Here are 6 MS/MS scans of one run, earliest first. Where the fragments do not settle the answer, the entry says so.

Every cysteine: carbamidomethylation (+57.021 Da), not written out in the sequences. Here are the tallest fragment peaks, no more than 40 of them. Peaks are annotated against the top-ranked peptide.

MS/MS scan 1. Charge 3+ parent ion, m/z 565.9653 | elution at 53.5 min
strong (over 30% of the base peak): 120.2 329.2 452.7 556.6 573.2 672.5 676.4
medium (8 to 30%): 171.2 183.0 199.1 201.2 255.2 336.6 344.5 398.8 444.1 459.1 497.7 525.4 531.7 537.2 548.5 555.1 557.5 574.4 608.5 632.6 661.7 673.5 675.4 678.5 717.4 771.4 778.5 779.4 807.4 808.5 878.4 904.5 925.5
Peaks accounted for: y6 672.5 | y3 329.2 | y5 573.2 | imm(F) 120.2 | b8 778.5 | y4 444.1 | y6 M+1 673.5 | b9 925.5 | b6 608.5 | y7 771.4 | y5 M+1 574.4 | b5 537.2 | b8 M+1 779.4 | y2-NH3 255.2 | b13-H2O²⁺ 675.4
Best match: ATHQVALGFVVEDGPR
Estimated confidence: 99%
Matched intensity: 50%
From protein: Outer membrane protein assembly factor BamA (bamA, A0A2N9ASX0)

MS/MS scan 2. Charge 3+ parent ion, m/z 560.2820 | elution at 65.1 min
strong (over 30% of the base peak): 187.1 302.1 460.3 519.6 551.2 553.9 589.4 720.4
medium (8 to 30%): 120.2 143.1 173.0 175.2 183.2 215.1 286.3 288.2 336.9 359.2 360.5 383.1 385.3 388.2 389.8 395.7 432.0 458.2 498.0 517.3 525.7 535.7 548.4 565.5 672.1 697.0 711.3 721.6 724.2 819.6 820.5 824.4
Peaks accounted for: y6 720.4 | a2 187.1 | y5 589.4 | y4 460.3 | a3 302.1 | b2 215.1 | y1 175.2 | y3 or a4 359.2 | y6 M+1 721.6 | y2 288.2
Best match: TIDGEVGSTVMETAIR
Estimated confidence: 99%
Matched intensity: 42%
From protein: Ferredoxin (BK022_17250, A0A1S1P332)

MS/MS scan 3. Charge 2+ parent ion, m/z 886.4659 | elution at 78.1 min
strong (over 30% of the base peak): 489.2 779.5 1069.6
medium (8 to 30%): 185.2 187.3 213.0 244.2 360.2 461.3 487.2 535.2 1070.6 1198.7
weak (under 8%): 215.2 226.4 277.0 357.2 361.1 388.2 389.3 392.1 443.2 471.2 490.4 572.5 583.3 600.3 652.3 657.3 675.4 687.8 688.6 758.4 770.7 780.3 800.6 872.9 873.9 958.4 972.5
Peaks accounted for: y10 1069.6 | y14²⁺ 779.5 | y10 M+1 1070.6 | a2 187.3 | y4 or y9²⁺ 487.2 | y10²⁺ 535.2 | y11 1198.7 | y7 800.6 | y3 388.2 | b2 215.2 | b9 972.5 | a6 675.4 | y5-NH3 583.3
Best match: TIPDFEPGDTVIVNVR
Estimated confidence: 99%
Matched intensity: 53%
From protein: Large ribosomal subunit protein bL19 (rplS, A9W963)

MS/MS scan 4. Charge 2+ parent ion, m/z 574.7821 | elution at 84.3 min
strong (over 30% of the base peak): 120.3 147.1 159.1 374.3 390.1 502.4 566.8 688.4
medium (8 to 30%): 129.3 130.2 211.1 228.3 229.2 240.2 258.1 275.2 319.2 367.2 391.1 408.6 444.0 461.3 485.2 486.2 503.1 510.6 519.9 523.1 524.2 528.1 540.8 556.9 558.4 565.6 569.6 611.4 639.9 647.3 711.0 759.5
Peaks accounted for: b3 390.1 | y5 688.4 | y4 502.4 | p-NH3²⁺ 566.8 | y1 147.1 | imm(W) 159.1 | imm(F) 120.3 | y3 374.3 | y6 759.5 | b4 461.3 | b5 647.3 | b3 M+1 391.1 | y2 275.2 | y2-NH3 258.1
Best match: (pyro)-QFMAWQVQK
Estimated confidence: 99%
Matched intensity: 56%
From protein: Probable malate:quinone oxidoreductase (mqo, A0A2N9AV24)

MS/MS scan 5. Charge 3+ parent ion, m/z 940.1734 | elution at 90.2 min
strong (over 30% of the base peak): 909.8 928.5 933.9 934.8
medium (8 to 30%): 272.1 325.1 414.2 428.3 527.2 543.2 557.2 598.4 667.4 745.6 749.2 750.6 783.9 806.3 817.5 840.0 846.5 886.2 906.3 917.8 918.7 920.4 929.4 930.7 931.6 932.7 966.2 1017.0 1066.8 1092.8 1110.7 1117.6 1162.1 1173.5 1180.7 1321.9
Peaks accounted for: y21³⁺ 745.6 | b14-H2O²⁺ 667.4 | y21²⁺ 1117.6 | a5 428.3 | y10 1180.7 | b4-H2O 325.1 | y2 or b3 272.1
Best match: SLAALEPDESGALPMGVLLNEKPTLPR
Estimated confidence: 60%

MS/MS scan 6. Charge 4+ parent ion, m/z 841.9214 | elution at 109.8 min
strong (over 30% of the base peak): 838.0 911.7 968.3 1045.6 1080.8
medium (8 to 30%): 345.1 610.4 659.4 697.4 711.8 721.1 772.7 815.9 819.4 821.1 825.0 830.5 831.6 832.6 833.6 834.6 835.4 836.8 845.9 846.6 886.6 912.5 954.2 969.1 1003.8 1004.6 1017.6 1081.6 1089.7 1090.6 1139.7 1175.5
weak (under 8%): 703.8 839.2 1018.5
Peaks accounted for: y16²⁺ 838.0 | b17²⁺ 968.3 | b20-H2O²⁺ 1080.8 | b16²⁺ 911.7 | b18²⁺ 1003.8 | y8 886.6 | b20²⁺ 1089.7 | y15²⁺ 772.7 | y6 659.4 | y9 1017.6 | b5 610.4 | b15²⁺ 845.9 | y9 M+1 1018.5
Best match: DMLLHTATEEIGHIEMLATAVAMNLENAPTK
Estimated confidence: 90%
Matched intensity: 47%

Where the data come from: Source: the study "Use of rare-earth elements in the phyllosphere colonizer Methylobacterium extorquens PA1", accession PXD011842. The sample is from Methylorubrum extorquens PA1. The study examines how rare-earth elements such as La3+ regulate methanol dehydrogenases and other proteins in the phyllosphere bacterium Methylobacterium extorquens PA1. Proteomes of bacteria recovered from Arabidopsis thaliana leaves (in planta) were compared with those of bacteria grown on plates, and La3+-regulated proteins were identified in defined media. The sample: strain: PA1; material: bacterial cells; setting: in planta (Arabidopsis thaliana phyllosphere). Protein cleavage by trypsin. Fragmentation: HCD; instrument: Orbitrap Fusion. Fragment m/z values are accurate only to about 0.5.